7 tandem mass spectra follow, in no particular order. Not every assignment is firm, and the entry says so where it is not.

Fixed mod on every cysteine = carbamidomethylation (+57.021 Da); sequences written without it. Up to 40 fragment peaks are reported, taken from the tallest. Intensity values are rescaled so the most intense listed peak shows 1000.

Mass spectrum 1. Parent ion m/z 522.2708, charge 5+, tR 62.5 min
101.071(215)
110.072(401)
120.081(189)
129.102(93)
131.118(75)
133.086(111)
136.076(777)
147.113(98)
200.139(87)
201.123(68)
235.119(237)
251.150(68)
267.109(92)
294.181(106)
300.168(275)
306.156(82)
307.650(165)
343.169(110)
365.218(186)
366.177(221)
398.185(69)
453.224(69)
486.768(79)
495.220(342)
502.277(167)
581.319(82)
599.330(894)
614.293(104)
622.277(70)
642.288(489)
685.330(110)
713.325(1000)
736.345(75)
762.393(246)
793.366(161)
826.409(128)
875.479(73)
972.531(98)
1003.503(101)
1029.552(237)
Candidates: {"DLHEFALQNLM(ox)HIGPLYPHAFK": 0.99}
Mods: oxidation on M11
Chemical formula: C122H179N31O31S
Bond coverage: 14 of 21
Protein match: HEAT repeat-containing protein 5B (HEATR5B, Q9P2D3)
Stretches of unproven order: D1-H3, Q8-I13
Explained peaks: Imm-Q at 101.071, Imm-H at 110.072, Imm-F at 120.081, y1-H2O at 129.102, Imm-Y at 136.076, y1 at 147.113, a2 at 201.123, PH internal at 235.119, LH internal at 251.150, HE internal at 267.109, y2 at 294.181, y5++ at 300.168, PHA internal at 306.156, y3 at 365.218, b3 at 366.177, LM(ox)H internal at 398.185, PHAF internal at 453.224, y8++ at 486.768, b4 at 495.220, y4 at 502.277, y5 at 599.330, a5 at 614.293, b5 at 642.288, a6 at 685.330, b6 at 713.325, y6 at 762.393, b7 at 826.409, y7 at 875.479, y8 at 972.531, y9 at 1029.552

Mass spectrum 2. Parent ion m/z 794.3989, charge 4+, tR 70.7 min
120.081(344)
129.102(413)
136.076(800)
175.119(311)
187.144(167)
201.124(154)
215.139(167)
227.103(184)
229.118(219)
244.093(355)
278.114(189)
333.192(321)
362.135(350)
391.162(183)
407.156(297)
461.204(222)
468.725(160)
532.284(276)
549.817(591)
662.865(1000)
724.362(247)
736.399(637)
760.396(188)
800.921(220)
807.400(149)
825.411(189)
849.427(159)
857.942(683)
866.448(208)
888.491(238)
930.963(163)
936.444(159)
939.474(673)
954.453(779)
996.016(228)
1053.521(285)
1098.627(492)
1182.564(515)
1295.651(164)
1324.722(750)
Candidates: {"(ac)-NALKQETEVELYNEFPEPIKLDKNDR": 0.90}
Mods: acetylation on the N-terminus
Chemical formula: C140H220N36O48
Bond coverage: 11 of 25
Protein match: Ras-related protein Rab-7a (RAB7A, P51149)
Stretches of unproven order: N1-E10, P16-E17, P18-I19, L21-D22, K23-D25
Explained peaks: Imm-F at 120.081, Imm-Y at 136.076, y1 at 175.119, EV-CO internal at 201.124, PE internal at 227.103, EV internal at 229.118, NE internal at 244.093, YN internal at 278.114, NEF internal at 391.162, YNE internal at 407.156, y4 at 532.284, y9++ at 549.817, y11++ at 662.865, y12++ at 736.399, y6 at 760.396, y13++ at 800.921, y14-NH3++ at 849.427, y14++ at 857.942, y7 at 888.491, y15-NH3++ at 930.963, y15++ at 939.474, y16++ at 996.016, y9 at 1098.627, y11 at 1324.722

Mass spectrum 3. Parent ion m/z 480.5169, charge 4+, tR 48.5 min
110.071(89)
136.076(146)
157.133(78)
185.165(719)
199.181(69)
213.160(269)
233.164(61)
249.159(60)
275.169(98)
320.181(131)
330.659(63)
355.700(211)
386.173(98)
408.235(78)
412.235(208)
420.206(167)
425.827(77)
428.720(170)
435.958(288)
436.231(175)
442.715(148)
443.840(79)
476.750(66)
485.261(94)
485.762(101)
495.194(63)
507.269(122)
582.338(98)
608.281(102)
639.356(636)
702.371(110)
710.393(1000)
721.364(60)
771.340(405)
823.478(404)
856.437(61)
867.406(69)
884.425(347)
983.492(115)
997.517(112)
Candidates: {"VLYLHN(deam)NQLLAGGLHAGK": 0.40, "VLYLHNN(deam)QLLAGGLHAGK": 0.35, "VLYLHNNQ(deam)LLAGGLHAGK": 0.15}
The peaks do not settle the modification site.
Protein match: Interleukin-36 receptor antagonist protein (IL36RN, Q9UBH0)
Explained peaks for the first candidate: Imm-H at 110.071, Imm-Y at 136.076, a2 at 185.165, b2 at 213.160, y3 at 275.169, y7++ at 320.181, y8++ at 355.700, HN(deam)NQ internal at 495.194, y6 at 582.338, y7 at 639.356, y8 at 710.393, y9 at 823.478, b8 at 983.492

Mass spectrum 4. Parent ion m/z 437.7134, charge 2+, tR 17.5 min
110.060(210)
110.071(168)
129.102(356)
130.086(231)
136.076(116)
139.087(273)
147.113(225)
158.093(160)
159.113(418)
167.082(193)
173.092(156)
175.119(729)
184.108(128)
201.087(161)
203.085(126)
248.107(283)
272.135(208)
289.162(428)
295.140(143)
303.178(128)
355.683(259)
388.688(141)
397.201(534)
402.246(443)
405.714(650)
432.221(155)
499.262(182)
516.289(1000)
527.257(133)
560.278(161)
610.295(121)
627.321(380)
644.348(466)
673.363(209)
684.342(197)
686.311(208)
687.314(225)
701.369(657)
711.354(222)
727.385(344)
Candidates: {"(ac)-MGQNLNR": 0.99}
Mods: acetylation on the N-terminus
Chemical formula: C34H59N13O12S
Bond coverage: 6 of 6
Protein match: Scaffold protein ILK (ILK, Q13418)
Stretches of unproven order: none
Explained peaks: y1-NH3 at 158.093, y1 at 175.119, a2 at 203.085, y2-NH3 at 272.135, y2 at 289.162, y3 at 402.246, y4-NH3 at 499.262, y4 at 516.289, y5-NH3 at 627.321, y5 at 644.348, y6-NH3 at 684.342, y6 at 701.369

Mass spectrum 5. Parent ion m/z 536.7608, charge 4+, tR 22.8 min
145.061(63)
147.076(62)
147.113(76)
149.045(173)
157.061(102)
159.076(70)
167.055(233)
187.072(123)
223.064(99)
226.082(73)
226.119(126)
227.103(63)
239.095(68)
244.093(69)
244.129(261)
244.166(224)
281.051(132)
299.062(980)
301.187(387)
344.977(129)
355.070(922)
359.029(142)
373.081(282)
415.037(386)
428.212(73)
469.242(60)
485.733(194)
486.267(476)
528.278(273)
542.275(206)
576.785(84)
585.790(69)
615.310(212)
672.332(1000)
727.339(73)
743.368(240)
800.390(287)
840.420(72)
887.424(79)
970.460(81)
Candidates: {"KDPSKN(deam)QGGGLSSSGAGEGQGPK": 0.65, "KDPSKNQ(deam)GGGLSSSGAGEGQGPK": 0.30}
The peaks do not settle the modification site.
Protein match: Bifunctional glutamate/proline--tRNA ligase (EPRS1, P07814)
Explained peaks for the first candidate: SG internal at 145.061, y1 at 147.113, GE-CO internal at 159.076, GE internal at 187.072, b2-H2O at 226.119, b2-NH3 at 227.103, N(deam)Q internal at 244.093, b2 at 244.129, y2 at 244.166, y3 at 301.187, b4 at 428.212, y5-NH3 at 469.242, b10++ at 485.733, y5 at 486.267, b11++ at 542.275, b12-H2O++ at 576.785, b12++ at 585.790, y6 at 615.310, y7 at 672.332, y8 at 743.368, y9 at 800.390, y10 at 887.424, b10 at 970.460

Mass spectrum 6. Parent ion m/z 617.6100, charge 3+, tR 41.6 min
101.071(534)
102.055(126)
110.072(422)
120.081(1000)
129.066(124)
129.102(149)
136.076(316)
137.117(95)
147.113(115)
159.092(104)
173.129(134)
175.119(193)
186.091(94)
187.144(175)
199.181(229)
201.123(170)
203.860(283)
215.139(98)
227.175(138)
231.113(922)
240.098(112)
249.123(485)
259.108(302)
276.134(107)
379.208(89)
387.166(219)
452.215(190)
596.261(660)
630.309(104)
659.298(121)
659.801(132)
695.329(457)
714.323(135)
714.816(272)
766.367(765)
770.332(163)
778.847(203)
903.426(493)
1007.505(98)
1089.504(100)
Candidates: {"EFQQNNWHAVGCGFR at M+1": 0.70, "EFQQ(deam)NNWHAVGCGFR": 0.10}
Explained peaks for the first candidate: Imm-Q at 101.071, a1 at 102.055, Imm-H at 110.072, Imm-F at 120.081, Imm-W at 159.092, y1 at 175.119, a2 at 249.123, b2-H2O at 259.108, FQ internal at 276.134, y3 at 379.208, b3-H2O at 387.166, y8++ at 452.215, y5 at 596.261, y11++ at 659.298, y11++ M+1 at 659.801, y6 at 695.329, y12-NH3++ at 714.816, y7 at 766.367, y13-NH3++ at 778.847, y8 at 903.426, y9 at 1089.504

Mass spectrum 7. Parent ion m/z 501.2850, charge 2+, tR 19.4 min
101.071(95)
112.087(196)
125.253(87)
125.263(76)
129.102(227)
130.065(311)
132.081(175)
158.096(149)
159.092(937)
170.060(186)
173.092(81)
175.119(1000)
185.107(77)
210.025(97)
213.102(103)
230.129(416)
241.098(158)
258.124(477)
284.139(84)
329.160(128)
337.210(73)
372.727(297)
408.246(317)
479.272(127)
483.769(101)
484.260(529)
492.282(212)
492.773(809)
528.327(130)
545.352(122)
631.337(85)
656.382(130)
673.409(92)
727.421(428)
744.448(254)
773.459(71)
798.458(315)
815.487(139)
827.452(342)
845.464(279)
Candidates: {"WAAQTIRR": 0.99}
Mods: none
Chemical formula: C44H72N16O11
Bond coverage: 5 of 7
Protein match: Unconventional myosin-Ic (MYO1C, O00159)
Stretches of unproven order: T5-R7
Explained peaks: Imm-Q at 101.071, Imm-R-NH3 at 112.087, Imm-W at 159.092, y1 at 175.119, a2 at 230.129, b2 at 258.124, b3 at 329.160, y5++ at 337.210, y6++ at 372.727, y7++ at 408.246, prec-H2O++ at 492.282, prec-NH3++ at 492.773, y4-NH3 at 528.327, y4 at 545.352, y5-NH3 at 656.382, y5 at 673.409, y6-NH3 at 727.421, y6 at 744.448, y7-NH3 at 798.458, y7 at 815.487, b7 at 827.452

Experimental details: Organism(s): Homo sapiens. Digested with trypsin. The fragmentation method was HCD.